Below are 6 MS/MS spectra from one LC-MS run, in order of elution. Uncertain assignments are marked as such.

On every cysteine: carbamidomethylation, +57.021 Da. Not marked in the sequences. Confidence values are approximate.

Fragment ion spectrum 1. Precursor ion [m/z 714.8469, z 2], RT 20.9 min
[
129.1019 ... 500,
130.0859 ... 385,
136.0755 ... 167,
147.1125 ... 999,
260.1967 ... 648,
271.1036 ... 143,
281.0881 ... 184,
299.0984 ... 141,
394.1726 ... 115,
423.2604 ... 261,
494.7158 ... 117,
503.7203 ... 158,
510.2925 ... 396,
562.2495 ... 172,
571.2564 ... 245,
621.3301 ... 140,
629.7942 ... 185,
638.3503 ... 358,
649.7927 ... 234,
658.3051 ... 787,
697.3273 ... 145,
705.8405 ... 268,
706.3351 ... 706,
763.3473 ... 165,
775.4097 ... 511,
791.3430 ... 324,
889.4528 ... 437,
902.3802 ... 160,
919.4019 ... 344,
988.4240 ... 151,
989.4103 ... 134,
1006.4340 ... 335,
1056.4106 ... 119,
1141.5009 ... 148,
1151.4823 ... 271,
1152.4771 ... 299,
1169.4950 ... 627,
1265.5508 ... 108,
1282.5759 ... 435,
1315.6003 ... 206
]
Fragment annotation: 147.1125 is y1, 260.1967 is y2, 423.2604 is y3, 510.2925 is y4, 638.3503 is y5, 775.4097 is y6, 889.4528 is y7, 629.7942 is y11²⁺, 1315.6003 is y12, 658.3051 is y12²⁺, 791.3430 is b8, 919.4019 is b9, 1006.4340 is b10, 503.7203 is b10²⁺, 1169.4950 is b11, 1282.5759 is b12, 129.1019 is y1-H2O, 130.0859 is y1-NH3, 621.3301 is y5-NH3, 649.7927 is y12-NH3²⁺, 394.1726 is b5-H2O, 902.3802 is b9-NH3, 988.4240 is b10-H2O, 989.4103 is b10-NH3, 494.7158 is b10-H2O²⁺, 1151.4823 is b11-H2O, 1152.4771 is b11-NH3, 1265.5508 is b12-NH3, 763.3473 is a8, 1141.5009 is a11, 705.8405 is prec-H2O²⁺, 706.3351 is prec-NH3²⁺, 299.0984 is internal-GN[Ammonia-loss]GS, 136.0755 is immonium Y
Putative peptide: LGN[Ammonia-loss]GSQNHQSYLK, more likely than not

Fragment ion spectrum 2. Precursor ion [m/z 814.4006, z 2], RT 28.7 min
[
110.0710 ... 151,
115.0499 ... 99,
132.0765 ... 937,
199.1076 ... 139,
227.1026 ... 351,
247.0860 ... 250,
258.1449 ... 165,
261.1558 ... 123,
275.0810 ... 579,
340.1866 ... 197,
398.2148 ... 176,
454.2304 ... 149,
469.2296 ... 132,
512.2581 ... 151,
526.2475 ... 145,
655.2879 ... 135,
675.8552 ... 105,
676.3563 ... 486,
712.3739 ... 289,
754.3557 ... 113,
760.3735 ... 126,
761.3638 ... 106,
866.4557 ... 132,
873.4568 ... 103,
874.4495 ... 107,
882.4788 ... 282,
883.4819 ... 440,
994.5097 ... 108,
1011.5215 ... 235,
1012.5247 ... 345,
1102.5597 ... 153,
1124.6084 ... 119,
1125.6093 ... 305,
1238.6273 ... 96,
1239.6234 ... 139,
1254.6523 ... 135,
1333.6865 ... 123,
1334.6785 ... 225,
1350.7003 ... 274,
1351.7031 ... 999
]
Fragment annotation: 761.3638 is y7, 874.4495 is y8, 1102.5597 is y10, 1239.6234 is y11, 258.1449 is b3, 526.2475 is b5, 655.2879 is b6, 754.3557 is b7, 110.0710 is immonium H
Putative peptide: GVTMHEVIGGFSHQ[Deamidated]K, more likely than not

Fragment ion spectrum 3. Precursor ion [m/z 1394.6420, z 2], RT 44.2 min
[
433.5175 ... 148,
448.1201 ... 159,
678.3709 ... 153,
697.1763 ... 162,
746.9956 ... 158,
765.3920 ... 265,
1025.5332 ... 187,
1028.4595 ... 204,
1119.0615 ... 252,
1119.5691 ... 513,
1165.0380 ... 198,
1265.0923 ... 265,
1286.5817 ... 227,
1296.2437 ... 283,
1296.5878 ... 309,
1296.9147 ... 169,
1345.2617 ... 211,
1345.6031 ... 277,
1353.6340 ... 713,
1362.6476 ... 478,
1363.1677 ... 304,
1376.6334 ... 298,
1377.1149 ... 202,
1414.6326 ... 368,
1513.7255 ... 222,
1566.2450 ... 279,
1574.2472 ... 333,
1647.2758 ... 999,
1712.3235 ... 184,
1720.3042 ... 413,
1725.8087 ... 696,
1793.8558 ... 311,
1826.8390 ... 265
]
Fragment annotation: 678.3709 is y6, 765.3920 is y7, 1286.5817 is y11, 1414.6326 is y12, 1513.7255 is y13, 1725.8087 is y15, 1826.8390 is y16, 1165.0380 is y21²⁺, 1265.0923 is y23²⁺, 1362.6476 is prec-CH4SO²⁺
Putative peptide: QMLSGIQGM[Oxidation]TPDVQNM[Dioxidation]MLSSIATMR, less likely or QM[Oxidation]LSGIQGMTPDVQNMM[Dioxidation]LSSIATMR, less likely or QM[Oxidation]LSGIQGMTPDVQNM[Dioxidation]MLSSIATMR, less likely or QM[Oxidation]LSGIQGMTPDVQNM[Dioxidation]MLSSLATMR, less likely

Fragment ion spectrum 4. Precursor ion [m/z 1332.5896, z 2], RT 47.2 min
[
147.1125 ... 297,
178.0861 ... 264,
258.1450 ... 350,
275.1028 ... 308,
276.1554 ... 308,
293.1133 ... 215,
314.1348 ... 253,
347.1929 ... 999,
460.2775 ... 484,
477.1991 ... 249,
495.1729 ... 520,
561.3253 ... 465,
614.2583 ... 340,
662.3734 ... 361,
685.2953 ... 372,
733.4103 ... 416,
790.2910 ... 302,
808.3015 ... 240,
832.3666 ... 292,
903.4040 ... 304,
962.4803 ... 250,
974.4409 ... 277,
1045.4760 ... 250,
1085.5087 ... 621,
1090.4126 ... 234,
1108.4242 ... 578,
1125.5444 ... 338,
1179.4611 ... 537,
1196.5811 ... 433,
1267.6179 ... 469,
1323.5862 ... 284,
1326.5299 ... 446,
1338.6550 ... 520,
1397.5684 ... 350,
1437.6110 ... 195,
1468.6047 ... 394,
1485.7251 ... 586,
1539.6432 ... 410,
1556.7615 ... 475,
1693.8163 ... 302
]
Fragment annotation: 147.1125 is y1, 276.1554 is y2, 347.1929 is y3, 460.2775 is y4, 561.3253 is y5, 662.3734 is y6, 733.4103 is y7, 962.4803 is y9, 1125.5444 is y10, 1196.5811 is y11, 1267.6179 is y12, 1338.6550 is y13, 1485.7251 is y14, 1556.7615 is y15, 1693.8163 is y16, 1085.5087 is y20²⁺, 293.1133 is b2, 495.1729 is b4, 808.3015 is b7, 1108.4242 is b9, 1179.4611 is b10, 1326.5299 is b11, 1397.5684 is b12, 1468.6047 is b13, 1539.6432 is b14, 258.1450 is y2-H2O, 275.1028 is b2-H2O, 790.2910 is b7-H2O, 1090.4126 is b9-H2O, 178.0861 is a1, 1323.5862 is prec-H2O²⁺, 314.1348 is internal-PSE, 477.1991 is internal-PSEY, 614.2583 is internal-PSEYH, 685.2953 is internal-PSEYHA
Putative peptide: [Acetyl]-YSSDPSEYHAFAAAYNDATTIAEK, highly likely
Precursor mass error: -0.6 ppm
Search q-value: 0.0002

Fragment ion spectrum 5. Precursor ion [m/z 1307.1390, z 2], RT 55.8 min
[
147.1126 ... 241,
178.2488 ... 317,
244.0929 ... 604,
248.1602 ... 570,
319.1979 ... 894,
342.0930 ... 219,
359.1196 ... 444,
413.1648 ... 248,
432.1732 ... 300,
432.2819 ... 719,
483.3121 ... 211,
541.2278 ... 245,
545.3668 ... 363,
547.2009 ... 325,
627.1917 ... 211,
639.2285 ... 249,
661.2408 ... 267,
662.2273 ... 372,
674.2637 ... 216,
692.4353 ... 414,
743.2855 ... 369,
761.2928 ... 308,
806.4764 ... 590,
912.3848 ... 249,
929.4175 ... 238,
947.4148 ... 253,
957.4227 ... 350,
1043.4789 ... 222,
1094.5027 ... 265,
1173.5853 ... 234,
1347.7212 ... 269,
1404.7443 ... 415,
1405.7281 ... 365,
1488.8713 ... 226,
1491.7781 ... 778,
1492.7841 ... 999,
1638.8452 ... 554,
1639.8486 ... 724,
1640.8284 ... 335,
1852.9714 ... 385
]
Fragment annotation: 147.1126 is y1, 248.1602 is y2, 319.1979 is y3, 432.2819 is y4, 545.3668 is y5, 692.4353 is y6, 806.4764 is y7, 1347.7212 is y12, 1404.7443 is y13, 1491.7781 is y14, 1638.8452 is y15, 1852.9714 is y17, 432.1732 is b4, 547.2009 is b5, 662.2273 is b6, 761.2928 is b7, 743.2855 is b7-H2O, 957.4227 is b9-H2O, 244.0929 is internal-DQ, 359.1196 is internal-DQN[Deamidated], 1492.7841 is y14 M+1, 1639.8486 is y15 M+1
Putative peptide: STDQN[Deamidated]DVTLFSGADQNLNFILATK, highly likely
Precursor mass error: +1.1 ppm
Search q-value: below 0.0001

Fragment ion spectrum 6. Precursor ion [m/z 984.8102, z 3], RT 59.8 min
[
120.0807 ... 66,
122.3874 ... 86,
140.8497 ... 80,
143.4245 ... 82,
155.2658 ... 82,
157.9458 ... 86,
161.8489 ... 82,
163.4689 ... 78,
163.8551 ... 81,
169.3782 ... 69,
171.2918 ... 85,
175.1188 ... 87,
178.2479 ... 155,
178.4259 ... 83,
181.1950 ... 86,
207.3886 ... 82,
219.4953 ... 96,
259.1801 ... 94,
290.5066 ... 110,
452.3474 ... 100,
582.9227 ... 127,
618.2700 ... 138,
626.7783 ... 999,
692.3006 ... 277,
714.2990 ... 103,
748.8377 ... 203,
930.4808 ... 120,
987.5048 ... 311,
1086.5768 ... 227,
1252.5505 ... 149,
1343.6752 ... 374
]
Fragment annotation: nothing assigned
Putative peptide: unassigned

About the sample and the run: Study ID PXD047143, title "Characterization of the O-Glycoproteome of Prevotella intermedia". The material is from Prevotella intermedia ATCC 25611 = DSM 20706. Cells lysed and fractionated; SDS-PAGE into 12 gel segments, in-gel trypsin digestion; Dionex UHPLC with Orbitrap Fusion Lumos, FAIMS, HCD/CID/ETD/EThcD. Recorded for this sample: strain: ATCC 25611. Digestion of the proteins employed trypsin. The mass spectrometer used for acquisition was Orbitrap Fusion Lumos.